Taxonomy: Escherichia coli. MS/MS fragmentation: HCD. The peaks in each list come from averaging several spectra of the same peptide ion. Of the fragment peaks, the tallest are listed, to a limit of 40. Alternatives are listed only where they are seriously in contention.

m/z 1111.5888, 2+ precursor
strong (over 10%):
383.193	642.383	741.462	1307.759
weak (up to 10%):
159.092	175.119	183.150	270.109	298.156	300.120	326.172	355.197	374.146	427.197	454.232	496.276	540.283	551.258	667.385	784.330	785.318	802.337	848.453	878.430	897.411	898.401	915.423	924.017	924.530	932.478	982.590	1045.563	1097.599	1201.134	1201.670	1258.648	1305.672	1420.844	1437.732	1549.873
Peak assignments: 159.092 [imm W], 270.109 [int. PGD], 326.172 [int. PID], 374.146 [int. NG(+15.99)W], 383.193 [int. PGDI], 454.232 [int. PIDQ], 496.276 [int. PGDII], 642.383 [y6], 784.330 [b7-H2O], 785.318 [b7-NH3], 802.337 [b7], 897.411 [b8-H2O], 898.401 [b8-NH3], 915.423 [b8], 982.590 [y9], 1307.759 [y12], 1420.844 [y13], 1549.873 [y14]
Call: GENG(+15.99)WLEIPIDQLVPGDIIK - 90%
Chemical formula: C101H160N24O32 | Calculated mass: 2221.1630 Da | Matched intensity: 65% | Cleavages seen: 5 of 19 | Taxon: Escherichia coli | Residues whose order the peaks leave open: G1-L6, P9-D11, Q12-V14, P15-K20